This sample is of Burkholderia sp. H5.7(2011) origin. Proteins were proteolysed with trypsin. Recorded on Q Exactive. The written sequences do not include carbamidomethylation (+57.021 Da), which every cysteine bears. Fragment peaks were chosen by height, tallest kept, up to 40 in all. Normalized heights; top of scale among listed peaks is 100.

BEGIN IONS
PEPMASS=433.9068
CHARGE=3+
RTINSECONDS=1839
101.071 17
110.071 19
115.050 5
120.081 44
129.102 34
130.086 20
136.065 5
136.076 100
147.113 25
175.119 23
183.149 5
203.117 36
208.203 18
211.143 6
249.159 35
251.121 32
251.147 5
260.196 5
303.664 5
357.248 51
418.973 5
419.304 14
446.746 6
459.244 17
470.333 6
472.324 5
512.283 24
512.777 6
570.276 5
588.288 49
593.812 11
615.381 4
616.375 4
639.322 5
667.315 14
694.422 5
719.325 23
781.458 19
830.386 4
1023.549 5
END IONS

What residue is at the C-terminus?
Residue: lysine (K).

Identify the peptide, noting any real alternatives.
IYGGQSSHLPLK (high)

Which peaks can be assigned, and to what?
136.08 Y immonium, 357.25 y3, 249.16 a2, 129.10 y1-18, 147.11 y1, 512.28 y10^2, 130.09 y1-17, 781.46 y7, 110.07 H immonium, 101.07 Q immonium, 593.81 y11^2, 211.14 internal-LP, 470.33 y4, 446.75 y8-17^2, 251.15 internal-HL, 694.42 y6, 260.20 y2, 183.15 internal-LP-28, 115.05 internal-GG, 1023.55 y10, 830.39 b8

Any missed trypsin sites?
Missed sites: 0.

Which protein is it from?
Protein translocase subunit SecY (secY, A0A081V0W6, Burkholderia cepacia), residues 255 to 266; it is shared, with other genes numbering 1.

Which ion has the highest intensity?
For m/z 136.076, the assignment is Y immonium: the immonium ion of tyrosine.